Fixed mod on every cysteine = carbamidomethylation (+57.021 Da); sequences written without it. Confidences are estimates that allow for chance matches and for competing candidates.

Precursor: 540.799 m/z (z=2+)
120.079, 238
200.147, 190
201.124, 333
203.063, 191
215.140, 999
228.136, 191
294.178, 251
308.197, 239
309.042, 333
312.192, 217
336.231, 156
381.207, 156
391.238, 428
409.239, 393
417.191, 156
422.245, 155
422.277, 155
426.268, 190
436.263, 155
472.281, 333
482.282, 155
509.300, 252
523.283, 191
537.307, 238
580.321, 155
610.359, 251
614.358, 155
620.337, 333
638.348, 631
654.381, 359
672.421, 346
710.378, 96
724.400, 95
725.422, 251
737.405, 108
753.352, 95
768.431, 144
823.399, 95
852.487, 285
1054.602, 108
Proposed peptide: TLEDLKSFK
ID confidence: confident, 98%
Runners-up: none found
Molecular formula: C49H81N11O16 | Calculated monoisotopic mass: 1079.5863 Da | Intensity explained: 20% | Bond coverage: 5 of 8 | Precursor neutral mass: 1079.583 Da | Order taken from the database: T1-L2, D4-L5, F8-K9
Ions assigned: 294.178 -> y2 +FK | 381.207 -> y3 +S | 509.300 -> y4 +K | 737.405 -> y6 +DL | 215.140 -> b2 +TL | 120.079 -> imm F

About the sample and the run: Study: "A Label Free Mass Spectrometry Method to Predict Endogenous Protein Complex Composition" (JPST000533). Source organism: Arabidopsis thaliana. The digesting enzyme was trypsin.